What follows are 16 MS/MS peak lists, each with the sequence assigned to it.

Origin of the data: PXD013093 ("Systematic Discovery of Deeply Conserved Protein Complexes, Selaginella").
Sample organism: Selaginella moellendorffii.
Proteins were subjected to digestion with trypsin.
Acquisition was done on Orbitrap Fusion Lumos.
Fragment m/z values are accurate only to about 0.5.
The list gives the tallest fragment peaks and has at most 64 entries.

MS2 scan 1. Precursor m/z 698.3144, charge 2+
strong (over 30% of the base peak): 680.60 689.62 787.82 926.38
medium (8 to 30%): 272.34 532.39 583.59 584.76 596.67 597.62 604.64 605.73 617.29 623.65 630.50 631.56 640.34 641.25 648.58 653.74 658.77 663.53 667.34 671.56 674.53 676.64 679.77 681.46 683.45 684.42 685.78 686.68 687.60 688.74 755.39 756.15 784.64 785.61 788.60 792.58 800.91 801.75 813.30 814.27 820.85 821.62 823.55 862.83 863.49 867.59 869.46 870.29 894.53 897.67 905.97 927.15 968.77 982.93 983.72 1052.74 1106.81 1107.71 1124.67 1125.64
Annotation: [(272.34, "y2+ +PR"), (689.62, "precursor-H2O++")]
Candidate: TELGQSDMFDPR (confidence 90%)

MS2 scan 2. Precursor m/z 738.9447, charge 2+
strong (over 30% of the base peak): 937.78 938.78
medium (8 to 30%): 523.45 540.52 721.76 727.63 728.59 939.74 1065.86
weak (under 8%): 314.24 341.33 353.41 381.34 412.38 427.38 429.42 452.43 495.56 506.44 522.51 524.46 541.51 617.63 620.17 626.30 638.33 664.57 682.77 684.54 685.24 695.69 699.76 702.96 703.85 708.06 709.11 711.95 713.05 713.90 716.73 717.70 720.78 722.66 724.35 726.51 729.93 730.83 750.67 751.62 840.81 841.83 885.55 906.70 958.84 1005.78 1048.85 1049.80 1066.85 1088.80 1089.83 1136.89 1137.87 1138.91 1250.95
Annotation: [(727.63, "y6+"), (840.81, "y7+ +I"), (937.78, "y8+ +P"), (1065.86, "y9+ +Q"), (1136.89, "y10+ +A"), (1250.95, "y11+ +N"), (682.77, "y12++ +L"), (341.33, "b3+ +LLN"), (412.38, "b4+ +A"), (540.52, "b5+ +Q"), (750.67, "b7+ +PI"), (1088.80, "b10+ +PLQ"), (1048.85, "y9-NH3+"), (522.51, "b5-H2O+"), (523.45, "b5-NH3+"), (524.46, "b5-NH3+ 13C"), (541.51, "b5+ 13C"), (728.59, "y6+ 13C"), (751.62, "b7+ 13C"), (938.78, "y8+ 13C"), (1049.80, "y9-NH3+ 13C"), (1066.85, "y9+ 13C"), (1089.83, "b10+ 13C")]
Candidate: LLNAQPIPLQLEK (confidence 99%)

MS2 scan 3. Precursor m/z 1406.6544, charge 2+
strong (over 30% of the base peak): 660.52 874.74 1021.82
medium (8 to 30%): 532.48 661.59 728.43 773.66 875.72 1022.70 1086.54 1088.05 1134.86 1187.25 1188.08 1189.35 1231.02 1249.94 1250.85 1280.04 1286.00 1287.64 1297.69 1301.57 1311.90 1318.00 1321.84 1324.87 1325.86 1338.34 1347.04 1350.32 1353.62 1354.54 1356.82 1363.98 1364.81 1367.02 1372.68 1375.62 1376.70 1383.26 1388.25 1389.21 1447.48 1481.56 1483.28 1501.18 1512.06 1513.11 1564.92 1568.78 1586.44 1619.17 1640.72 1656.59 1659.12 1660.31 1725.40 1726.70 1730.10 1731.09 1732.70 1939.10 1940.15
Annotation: [(532.48, "y6+"), (660.52, "y8+ +GA"), (773.66, "y9+ +I"), (874.74, "y10+ +T"), (1021.82, "y11+ +F"), (1134.86, "y12+ +L"), (1249.94, "y13+ +D"), (1512.06, "y15+ +DF"), (1659.12, "y16+ +F"), (1730.10, "y17+ +A"), (1286.00, "y26++"), (1350.32, "y27++ +E"), (728.43, "b8+"), (1301.57, "b13+"), (1939.10, "b18+"), (661.59, "y8+ 13C"), (875.72, "y10+ 13C"), (1022.70, "y11+ 13C"), (1250.85, "y13+ 13C"), (1513.11, "y15+ 13C"), (1660.31, "y16+ 13C"), (1731.09, "y17+ 13C"), (1940.15, "b18+ 13C")]
Candidate: (+42.01)-AENGATAAPEEAFDFDLFTIGAGSGGVR (confidence 90%)

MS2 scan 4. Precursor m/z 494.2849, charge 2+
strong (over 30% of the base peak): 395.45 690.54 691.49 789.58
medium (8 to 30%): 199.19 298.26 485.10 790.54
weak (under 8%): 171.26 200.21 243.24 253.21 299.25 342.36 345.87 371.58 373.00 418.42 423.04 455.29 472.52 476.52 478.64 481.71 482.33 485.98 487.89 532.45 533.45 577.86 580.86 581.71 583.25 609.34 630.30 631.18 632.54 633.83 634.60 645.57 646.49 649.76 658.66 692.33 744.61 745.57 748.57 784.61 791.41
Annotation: [(690.54, "y6+"), (345.87, "y6++"), (789.58, "y7+ +V"), (199.19, "b2+ +VV"), (298.26, "b3+ +V"), (171.26, "a2+"), (395.45, "b4+ or y7++"), (485.10, "precursor-H2O++"), (691.49, "y6+ 13C"), (790.54, "y7+ 13C")]
Candidate: VVVPNFQGK (confidence 85%)

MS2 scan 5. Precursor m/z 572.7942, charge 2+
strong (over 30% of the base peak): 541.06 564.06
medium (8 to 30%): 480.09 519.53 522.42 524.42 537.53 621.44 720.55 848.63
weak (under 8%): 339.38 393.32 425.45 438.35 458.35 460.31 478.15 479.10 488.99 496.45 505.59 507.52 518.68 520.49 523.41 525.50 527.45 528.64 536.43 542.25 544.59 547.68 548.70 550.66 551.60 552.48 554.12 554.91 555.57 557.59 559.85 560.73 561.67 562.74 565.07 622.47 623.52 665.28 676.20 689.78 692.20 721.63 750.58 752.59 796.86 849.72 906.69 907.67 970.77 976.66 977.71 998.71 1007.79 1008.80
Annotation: [(393.32, "y3+ +AM(+15.99)R"), (522.42, "y4+ +E"), (621.44, "y5+ +V"), (720.55, "y6+ +V"), (848.63, "y7+ +Q"), (976.66, "y8+ +Q"), (537.53, "y9++ +P"), (425.45, "b4+"), (524.42, "b5+ +V"), (623.52, "b6+ +V"), (752.59, "b7+ +E"), (970.77, "b9+ +AM(+15.99)"), (480.09, "y8-H2O++"), (496.45, "a5+"), (564.06, "precursor-H2O++"), (523.41, "y4+ 13C"), (525.50, "b5+ 13C"), (622.47, "y5+ 13C"), (721.63, "y6+ 13C"), (849.72, "y7+ 13C"), (977.71, "y8+ 13C")]
Candidate: APQQVVEAM(+15.99)R (confidence 99%)

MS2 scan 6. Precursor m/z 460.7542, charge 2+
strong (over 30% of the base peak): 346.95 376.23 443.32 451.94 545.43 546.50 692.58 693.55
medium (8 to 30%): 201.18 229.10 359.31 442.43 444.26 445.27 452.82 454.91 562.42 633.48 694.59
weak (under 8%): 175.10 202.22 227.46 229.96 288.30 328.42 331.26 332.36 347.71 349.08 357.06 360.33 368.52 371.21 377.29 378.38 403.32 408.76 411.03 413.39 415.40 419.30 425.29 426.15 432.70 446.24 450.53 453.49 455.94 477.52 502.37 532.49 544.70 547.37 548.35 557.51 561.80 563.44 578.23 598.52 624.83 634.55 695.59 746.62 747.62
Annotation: [(175.10, "y1+ +R"), (288.30, "y2+ +L"), (359.31, "y3+ +A"), (545.43, "y4+ +W"), (692.58, "y5+ +F"), (346.95, "y5++"), (229.10, "b2+ +DL"), (376.23, "b3+ +F"), (562.42, "b4+ +W"), (633.48, "b5+ +A"), (746.62, "b6+ +L"), (201.18, "a2+"), (451.94, "precursor-H2O++"), (360.33, "y3+ 13C"), (377.29, "b3+ 13C"), (546.50, "y4+ 13C"), (634.55, "b5+ 13C"), (693.55, "y5+ 13C")]
Candidate: DLFWALR (confidence 99%)

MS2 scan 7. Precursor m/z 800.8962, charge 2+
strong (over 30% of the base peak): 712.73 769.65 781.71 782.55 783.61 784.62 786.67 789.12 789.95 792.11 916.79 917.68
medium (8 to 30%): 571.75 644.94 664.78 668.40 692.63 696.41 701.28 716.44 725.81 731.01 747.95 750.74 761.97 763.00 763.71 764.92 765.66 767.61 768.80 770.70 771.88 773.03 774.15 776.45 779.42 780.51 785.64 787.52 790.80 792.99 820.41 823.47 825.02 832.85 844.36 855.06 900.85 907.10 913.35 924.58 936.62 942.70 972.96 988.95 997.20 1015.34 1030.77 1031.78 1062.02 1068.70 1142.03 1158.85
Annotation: [(916.79, "y9+"), (1030.77, "y10+ +N"), (1158.85, "y11+ +Q"), (701.28, "y13++ +LE"), (782.55, "b7+"), (1068.70, "b10+ +QSA"), (668.40, "b6-NH3+"), (792.11, "precursor-H2O++"), (1031.78, "y10+ 13C")]
Candidate: EALEQNPQSAEVASK (confidence 90%)

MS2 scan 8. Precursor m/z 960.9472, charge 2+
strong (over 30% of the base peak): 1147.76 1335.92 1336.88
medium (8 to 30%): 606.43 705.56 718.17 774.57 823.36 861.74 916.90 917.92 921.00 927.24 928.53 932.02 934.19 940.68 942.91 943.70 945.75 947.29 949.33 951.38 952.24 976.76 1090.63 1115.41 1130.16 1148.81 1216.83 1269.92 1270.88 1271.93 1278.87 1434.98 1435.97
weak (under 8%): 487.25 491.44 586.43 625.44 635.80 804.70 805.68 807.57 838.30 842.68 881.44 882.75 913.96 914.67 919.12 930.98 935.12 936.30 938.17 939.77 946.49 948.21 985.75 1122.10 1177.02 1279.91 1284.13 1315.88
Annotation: [(491.44, "y5+"), (606.43, "y6+ +D"), (705.56, "y7+ +V"), (804.70, "y8+ +V"), (861.74, "y9+ +G"), (976.76, "y10+ +D"), (1090.63, "y11+ +N"), (1147.76, "y12+ +G"), (1278.87, "y13+ +M"), (1335.92, "y14+ +G"), (1434.98, "y15+ +V"), (718.17, "y15++"), (487.25, "b4+"), (586.43, "b5+ +V"), (774.57, "b7+ +GM"), (945.75, "b9+ +GN"), (1216.83, "b12+ +DGV"), (1315.88, "b13+ +V"), (625.44, "b6-H2O+"), (928.53, "b9-NH3+"), (1148.81, "y12+ 13C"), (1279.91, "y13+ 13C"), (1336.88, "y14+ 13C"), (1435.97, "y15+ 13C")]
Candidate: EDEIVGMGNDGVVDGSSIK (confidence 99%)

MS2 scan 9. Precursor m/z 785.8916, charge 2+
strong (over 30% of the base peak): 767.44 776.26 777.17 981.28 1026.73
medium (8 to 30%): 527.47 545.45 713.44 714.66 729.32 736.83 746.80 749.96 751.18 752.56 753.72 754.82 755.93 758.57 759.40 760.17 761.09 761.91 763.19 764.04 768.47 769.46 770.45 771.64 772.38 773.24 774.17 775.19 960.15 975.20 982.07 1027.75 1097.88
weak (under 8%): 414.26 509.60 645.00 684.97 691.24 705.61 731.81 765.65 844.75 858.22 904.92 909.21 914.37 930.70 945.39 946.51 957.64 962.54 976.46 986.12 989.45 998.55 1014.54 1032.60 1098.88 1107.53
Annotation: [(713.44, "y7+"), (1026.73, "y10+ +PSE"), (1097.88, "y11+ +A"), (545.45, "b6+"), (729.32, "b8+ +PS"), (945.39, "b10+ +ES"), (1032.60, "b11+ +S"), (527.47, "b6-H2O+"), (1014.54, "b11-H2O+"), (777.17, "precursor-H2O++"), (1027.75, "y10+ 13C"), (1098.88, "y11+ 13C")]
Candidate: AIDSSAPSESSPIGPR (confidence 90%)

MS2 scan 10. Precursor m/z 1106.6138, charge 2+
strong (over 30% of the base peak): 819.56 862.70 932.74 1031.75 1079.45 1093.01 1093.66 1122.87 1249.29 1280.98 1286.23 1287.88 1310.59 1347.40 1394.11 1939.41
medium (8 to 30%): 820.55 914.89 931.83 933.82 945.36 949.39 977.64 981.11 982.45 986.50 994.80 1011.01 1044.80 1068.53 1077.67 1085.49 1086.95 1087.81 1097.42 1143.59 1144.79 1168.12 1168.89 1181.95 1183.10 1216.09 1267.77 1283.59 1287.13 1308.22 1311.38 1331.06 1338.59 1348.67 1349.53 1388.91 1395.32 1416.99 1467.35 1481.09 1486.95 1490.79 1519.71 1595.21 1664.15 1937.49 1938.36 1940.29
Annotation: [(819.56, "y7+"), (932.74, "y8+ +L"), (1031.75, "y9+ +V"), (1144.79, "y10+ +L"), (1216.09, "y11+ +A"), (1486.95, "y14+ +EAA"), (1181.95, "b13+"), (1280.98, "b14+ +V"), (1394.11, "b15+ +L"), (1481.09, "b16+ +S"), (820.55, "y7+ 13C"), (933.82, "y8+ 13C"), (1183.10, "b13+ 13C")]
Candidate: INAITAAAEAAALVLSVDETIR (confidence 90%)

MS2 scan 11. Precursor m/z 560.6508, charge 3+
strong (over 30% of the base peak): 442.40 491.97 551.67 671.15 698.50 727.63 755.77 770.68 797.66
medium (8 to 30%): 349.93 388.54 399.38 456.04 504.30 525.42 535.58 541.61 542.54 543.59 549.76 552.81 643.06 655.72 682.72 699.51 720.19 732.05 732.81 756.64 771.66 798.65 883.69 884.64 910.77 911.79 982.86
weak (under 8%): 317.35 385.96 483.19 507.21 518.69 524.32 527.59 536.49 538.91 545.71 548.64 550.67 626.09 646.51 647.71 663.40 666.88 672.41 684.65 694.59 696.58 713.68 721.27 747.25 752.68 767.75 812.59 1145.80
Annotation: [(317.35, "y3+ +VAK"), (388.54, "y4+ +A"), (535.58, "y5+ +F"), (698.50, "y6+ +Y"), (349.93, "y6++"), (797.66, "y7+ +V"), (399.38, "y7++"), (910.77, "y8+ +L"), (456.04, "y8++"), (655.72, "y12++"), (720.19, "y13++ +E"), (755.77, "y14++ +A"), (543.59, "b6+"), (770.68, "b8+ +QV"), (385.96, "b8++"), (883.69, "b9+ +L"), (982.86, "b10+ +V"), (491.97, "b10++"), (1145.80, "b11+ +Y"), (682.72, "b13++ +FA"), (732.05, "b14++ +V"), (767.75, "b15++ +A"), (525.42, "b6-H2O+"), (752.68, "b8-H2O+"), (442.40, "b5+ or b9++"), (536.49, "y5+ 13C"), (699.51, "y6+ 13C"), (771.66, "b8+ 13C"), (798.65, "y7+ 13C"), (884.64, "b9+ 13C"), (911.79, "y8+ 13C")]
Candidate: GLAEATQVLVYFAVAK (confidence 99%)

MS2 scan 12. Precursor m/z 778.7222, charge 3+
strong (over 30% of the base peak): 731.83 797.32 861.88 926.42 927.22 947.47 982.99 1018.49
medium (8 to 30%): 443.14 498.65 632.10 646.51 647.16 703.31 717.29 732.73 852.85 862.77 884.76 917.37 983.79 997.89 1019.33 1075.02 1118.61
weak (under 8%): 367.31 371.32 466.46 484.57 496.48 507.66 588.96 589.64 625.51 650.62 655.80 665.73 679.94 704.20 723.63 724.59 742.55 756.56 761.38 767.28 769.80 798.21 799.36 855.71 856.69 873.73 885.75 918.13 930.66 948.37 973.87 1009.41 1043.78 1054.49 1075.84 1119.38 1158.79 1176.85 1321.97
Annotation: [(443.14, "y7++"), (588.96, "y9++ +YE"), (646.51, "y10++ +D"), (703.31, "y11++ +L"), (731.83, "y12++ +G"), (797.32, "y13++ +M"), (861.88, "y14++ +E"), (926.42, "y15++ +E"), (1075.02, "y18++ +IAL"), (371.32, "b4+"), (742.55, "b7+ +LEE"), (852.85, "y14-NH3++ or y14-H2O++"), (884.76, "b16-H2O++ or y7+"), (917.37, "y15-NH3++ or y15-H2O++")]
Candidate: VSIALEEMGLDYEPHTFNIR (confidence 99%)

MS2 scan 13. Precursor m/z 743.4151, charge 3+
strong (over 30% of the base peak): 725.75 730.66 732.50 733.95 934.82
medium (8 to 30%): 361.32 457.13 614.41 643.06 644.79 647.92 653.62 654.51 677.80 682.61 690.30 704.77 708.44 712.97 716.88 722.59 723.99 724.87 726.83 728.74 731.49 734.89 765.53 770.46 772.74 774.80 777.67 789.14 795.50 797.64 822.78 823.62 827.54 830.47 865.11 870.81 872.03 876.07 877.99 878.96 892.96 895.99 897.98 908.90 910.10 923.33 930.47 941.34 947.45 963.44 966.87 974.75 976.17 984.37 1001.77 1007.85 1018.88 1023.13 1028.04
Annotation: [(361.32, "y3+ +VSR"), (730.66, "y6+ +QQL"), (930.47, "y8+ +SL"), (1001.77, "y9+ +A"), (1007.85, "y19++"), (795.50, "b8+"), (614.41, "b12++"), (877.99, "b17++"), (934.82, "b18++ +L"), (984.37, "b19++ +V")]
Candidate: TIDPILAASM(+15.99)VVASLQQLVSR (confidence 90%)

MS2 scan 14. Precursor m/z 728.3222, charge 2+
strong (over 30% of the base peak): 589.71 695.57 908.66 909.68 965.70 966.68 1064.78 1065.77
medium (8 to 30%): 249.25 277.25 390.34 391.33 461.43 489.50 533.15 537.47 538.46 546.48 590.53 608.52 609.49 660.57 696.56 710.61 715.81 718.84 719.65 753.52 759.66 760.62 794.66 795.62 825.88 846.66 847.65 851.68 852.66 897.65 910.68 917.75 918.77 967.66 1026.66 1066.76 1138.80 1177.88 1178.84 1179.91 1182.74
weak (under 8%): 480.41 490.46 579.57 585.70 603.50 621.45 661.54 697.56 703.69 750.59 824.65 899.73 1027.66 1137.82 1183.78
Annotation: [(621.45, "y5+"), (750.59, "y6+ +E"), (897.65, "y7+ +F"), (1026.66, "y8+ +E"), (1182.74, "y10+ +GV"), (603.50, "y5-H2O+"), (1027.66, "y8+ 13C"), (1183.78, "y10+ 13C")]
Candidate: SWGVEFEESTER (confidence 90%)

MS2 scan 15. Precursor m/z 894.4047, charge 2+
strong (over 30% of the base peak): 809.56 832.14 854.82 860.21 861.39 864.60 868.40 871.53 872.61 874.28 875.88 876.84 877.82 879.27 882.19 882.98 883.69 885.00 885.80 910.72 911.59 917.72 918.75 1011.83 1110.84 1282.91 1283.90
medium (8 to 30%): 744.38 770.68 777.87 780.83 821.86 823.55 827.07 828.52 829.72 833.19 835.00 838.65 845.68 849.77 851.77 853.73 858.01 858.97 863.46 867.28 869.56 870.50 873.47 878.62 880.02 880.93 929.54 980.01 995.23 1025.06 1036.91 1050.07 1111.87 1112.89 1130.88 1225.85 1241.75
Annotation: [(809.56, "y7+"), (910.72, "y8+ +T"), (1110.84, "y10+ +SI"), (1225.85, "y11+ +D"), (1282.91, "y12+ +G"), (770.68, "y14++ +EQ"), (1241.75, "b11+"), (885.80, "precursor-H2O++"), (911.59, "y8+ 13C"), (1111.87, "y10+ 13C"), (1283.90, "y12+ 13C")]
Candidate: FTEQGDSITFDGEVDK (confidence 90%)

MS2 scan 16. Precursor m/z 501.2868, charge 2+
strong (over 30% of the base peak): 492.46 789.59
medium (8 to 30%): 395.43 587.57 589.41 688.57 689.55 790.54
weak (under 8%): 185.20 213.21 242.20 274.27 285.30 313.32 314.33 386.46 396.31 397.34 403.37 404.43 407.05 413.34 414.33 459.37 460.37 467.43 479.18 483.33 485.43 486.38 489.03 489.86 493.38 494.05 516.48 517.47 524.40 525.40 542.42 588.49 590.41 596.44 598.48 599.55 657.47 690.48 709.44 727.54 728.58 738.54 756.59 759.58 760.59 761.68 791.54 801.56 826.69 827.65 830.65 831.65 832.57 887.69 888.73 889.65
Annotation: [(460.37, "y4+"), (589.41, "y5+ +E"), (688.57, "y6+ +V"), (789.59, "y7+ +T"), (213.21, "b2+ +LV"), (314.33, "b3+ +T"), (413.34, "b4+ +V"), (542.42, "b5+ +E"), (185.20, "a2+"), (395.43, "b4-H2O+ or y7++"), (492.46, "precursor-H2O++"), (590.41, "y5+ 13C"), (689.55, "y6+ 13C"), (790.54, "y7+ 13C")]
Candidate: LVTVEDVAR (confidence 99%)